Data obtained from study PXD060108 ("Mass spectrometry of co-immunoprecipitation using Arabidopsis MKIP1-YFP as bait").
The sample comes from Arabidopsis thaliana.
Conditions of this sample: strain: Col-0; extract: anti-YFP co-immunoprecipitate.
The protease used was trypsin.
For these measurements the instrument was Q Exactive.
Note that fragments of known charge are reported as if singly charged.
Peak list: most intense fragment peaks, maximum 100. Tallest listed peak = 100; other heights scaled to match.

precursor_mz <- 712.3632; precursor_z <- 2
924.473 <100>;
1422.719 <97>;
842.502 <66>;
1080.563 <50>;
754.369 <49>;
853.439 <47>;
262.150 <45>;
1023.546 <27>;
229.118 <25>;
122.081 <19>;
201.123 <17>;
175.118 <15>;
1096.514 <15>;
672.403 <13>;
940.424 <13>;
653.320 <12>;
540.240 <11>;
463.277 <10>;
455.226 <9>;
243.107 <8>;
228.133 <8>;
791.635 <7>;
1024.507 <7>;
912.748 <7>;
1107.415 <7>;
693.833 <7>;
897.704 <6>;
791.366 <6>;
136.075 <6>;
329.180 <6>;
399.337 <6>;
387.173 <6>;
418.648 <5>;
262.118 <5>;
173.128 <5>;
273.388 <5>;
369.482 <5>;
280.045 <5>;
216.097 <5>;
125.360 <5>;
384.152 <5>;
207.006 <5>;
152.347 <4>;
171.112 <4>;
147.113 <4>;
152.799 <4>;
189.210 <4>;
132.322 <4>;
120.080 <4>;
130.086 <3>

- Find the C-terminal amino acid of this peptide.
  Residue: arginine (R).

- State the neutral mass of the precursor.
  The expression (m/z − 1.00728) × 2 evaluates to 1422.712 Da.

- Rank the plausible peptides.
  AGNTGVAVTLYDSR (confidence 0.99)

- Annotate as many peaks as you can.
  175.118 y1+; 262.150 y2+; 540.240 y4+; 653.320 y5+; 754.369 y6+; 853.439 y7+; 924.473 y8+; 1023.546 y9+; 1080.563 y10+; 243.107 b3+; 384.152 b5-NH3+; 171.112 internal VA; 173.128 internal VT-CO; 201.123 internal VT; 216.097 internal NT; 228.133 internal GVA; 329.180 internal TGVA; 136.075 immonium Y

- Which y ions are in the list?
  y1, y2, y4, y5, y6, y7, y8, y9 and y10.

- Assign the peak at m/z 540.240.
  m/z 540.240 is due to y4+, that is, the last 4 residues (YDSR), charge 1+.

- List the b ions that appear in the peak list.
  b3.

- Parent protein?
  DEAD-box ATP-dependent RNA helicase 7 (RH7, Q39189), residues 440 to 453; it is shared, with other genes numbering 2.